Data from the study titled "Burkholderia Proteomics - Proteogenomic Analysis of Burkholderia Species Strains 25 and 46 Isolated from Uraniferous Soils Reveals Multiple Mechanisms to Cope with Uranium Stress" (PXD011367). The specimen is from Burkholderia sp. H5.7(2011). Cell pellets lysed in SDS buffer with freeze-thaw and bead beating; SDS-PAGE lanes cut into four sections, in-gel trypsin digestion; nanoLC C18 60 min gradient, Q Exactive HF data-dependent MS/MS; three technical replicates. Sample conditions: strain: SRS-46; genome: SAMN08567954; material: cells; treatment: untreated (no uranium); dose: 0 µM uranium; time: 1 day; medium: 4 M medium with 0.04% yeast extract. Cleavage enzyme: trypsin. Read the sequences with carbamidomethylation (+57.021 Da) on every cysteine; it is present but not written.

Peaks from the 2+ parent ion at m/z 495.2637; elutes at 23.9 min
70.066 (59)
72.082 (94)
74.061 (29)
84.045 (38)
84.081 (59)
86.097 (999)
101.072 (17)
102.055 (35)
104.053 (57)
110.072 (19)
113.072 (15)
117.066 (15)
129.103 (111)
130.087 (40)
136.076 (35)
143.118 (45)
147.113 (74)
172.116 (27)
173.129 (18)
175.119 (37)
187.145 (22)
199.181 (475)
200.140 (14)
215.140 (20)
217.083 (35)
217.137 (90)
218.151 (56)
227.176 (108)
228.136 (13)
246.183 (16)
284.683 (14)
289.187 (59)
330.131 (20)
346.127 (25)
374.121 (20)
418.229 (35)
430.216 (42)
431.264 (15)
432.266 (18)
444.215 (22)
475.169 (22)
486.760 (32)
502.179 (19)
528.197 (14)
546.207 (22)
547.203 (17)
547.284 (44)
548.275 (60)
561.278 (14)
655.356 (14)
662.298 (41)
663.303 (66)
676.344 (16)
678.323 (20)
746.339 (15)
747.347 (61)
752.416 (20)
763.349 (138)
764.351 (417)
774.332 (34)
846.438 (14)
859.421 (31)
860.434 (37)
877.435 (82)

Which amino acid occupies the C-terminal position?
Lysine, i.e. K.

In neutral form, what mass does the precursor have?
That works out to 988.513 Da: (m/z − 1.00728) × 2.

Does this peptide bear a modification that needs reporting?
No, none.

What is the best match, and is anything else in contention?
LLTDEEAAK (prob. 0.99)

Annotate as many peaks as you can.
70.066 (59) unknown
72.082 (94) unknown
74.061 (29) imm. T
84.045 (38) imm. E-H2O
84.081 (59) imm. K-NH3
86.097 (999) imm. L/I
101.072 (17) unknown
102.055 (35) imm. E
104.053 (57) unknown
110.072 (19) unknown
113.072 (15) unknown
117.066 (15) unknown
129.103 (111) y1-H2O
130.087 (40) y1-NH3
136.076 (35) unknown
143.118 (45) unknown
147.113 (74) y1
172.116 (27) unknown
173.129 (18) unknown
175.119 (37) unknown
187.145 (22) int. LT-CO
199.181 (475) a2
200.140 (14) y2-H2O
215.140 (20) int. LT
217.083 (35) int. TD
217.137 (90) unknown
218.151 (56) y2
227.176 (108) b2
228.136 (13) unknown
246.183 (16) unknown
284.683 (14) unknown
289.187 (59) y3
330.131 (20) int. EEA
346.127 (25) int. TDE
374.121 (20) int. DEE
418.229 (35) y4
430.216 (42) unknown
431.264 (15) unknown
432.266 (18) unknown
444.215 (22) unknown
475.169 (22) int. TDEE
486.760 (32) unknown
502.179 (19) unknown
528.197 (14) unknown
546.207 (22) unknown
547.203 (17) unknown
547.284 (44) unknown
548.275 (60) unknown
561.278 (14) unknown
655.356 (14) unknown
662.298 (41) y6
663.303 (66) unknown
676.344 (16) unknown
678.323 (20) unknown
746.339 (15) unknown
747.347 (61) unknown
752.416 (20) unknown
763.349 (138) y7
764.351 (417) unknown
774.332 (34) unknown
846.438 (14) unknown
859.421 (31) unknown
860.434 (37) unknown
877.435 (82) unknown

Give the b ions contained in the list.
b2.

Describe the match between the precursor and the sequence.
Using the theoretical m/z of 495.2611, one obtains an error of +5.2 ppm.

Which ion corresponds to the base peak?
Peak m/z 86.097 -> imm. L/I: the immonium ion of leucine or isoleucine.